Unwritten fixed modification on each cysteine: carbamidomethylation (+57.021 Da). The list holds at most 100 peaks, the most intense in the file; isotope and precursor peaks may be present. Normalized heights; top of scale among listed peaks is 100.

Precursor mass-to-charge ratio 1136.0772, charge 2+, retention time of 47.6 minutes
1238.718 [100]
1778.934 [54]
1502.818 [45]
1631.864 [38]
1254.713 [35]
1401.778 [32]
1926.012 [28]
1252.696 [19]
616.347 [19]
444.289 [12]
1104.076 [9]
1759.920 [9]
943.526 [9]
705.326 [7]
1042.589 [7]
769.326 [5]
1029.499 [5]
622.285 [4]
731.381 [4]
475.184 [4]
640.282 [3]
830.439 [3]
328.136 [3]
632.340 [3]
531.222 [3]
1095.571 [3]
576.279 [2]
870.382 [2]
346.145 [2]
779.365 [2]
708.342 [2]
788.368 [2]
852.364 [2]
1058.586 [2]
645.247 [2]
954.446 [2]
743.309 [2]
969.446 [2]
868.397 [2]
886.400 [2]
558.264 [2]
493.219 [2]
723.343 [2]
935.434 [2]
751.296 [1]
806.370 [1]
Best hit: M(ox)PTFFETFP(ox)VVLVDGDGIVR (confidence 0.55); MP(ox)TFFETFP(ox)VVLVDGDGIVR (confidence 0.10)
Positional isomers that this scan does not fully resolve.
Peak annotations under the best match:
  444.29 y4
  616.35 y6
  731.38 y7
  830.44 y8
  943.53 y9
  1042.59 y10
  1254.71 y12
  1401.78 y13
  1502.82 y14
  1631.86 y15
  1778.93 y16
  1926.01 y17
  346.15 b3
  493.22 b4
  640.28 b5
  769.33 b6
  870.38 b7
  328.14 b3-H2O
  705.33 b6-CH4SO
  806.37 b7-CH4SO
  852.36 b7-H2O
  1104.08 prec-CH4SO²⁺
  622.29 PTFFE internal

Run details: Sample origin: Arabidopsis thaliana. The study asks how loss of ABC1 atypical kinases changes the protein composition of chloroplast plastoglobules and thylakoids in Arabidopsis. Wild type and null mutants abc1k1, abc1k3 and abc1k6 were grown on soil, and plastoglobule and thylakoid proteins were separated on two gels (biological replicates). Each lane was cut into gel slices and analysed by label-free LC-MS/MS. Recorded for this sample: strain: Col-0; time: 2.5 weeks growth; medium: soil, 16 hour photoperiod. The protease here was trypsin. MS/MS acquired on Q Exactive.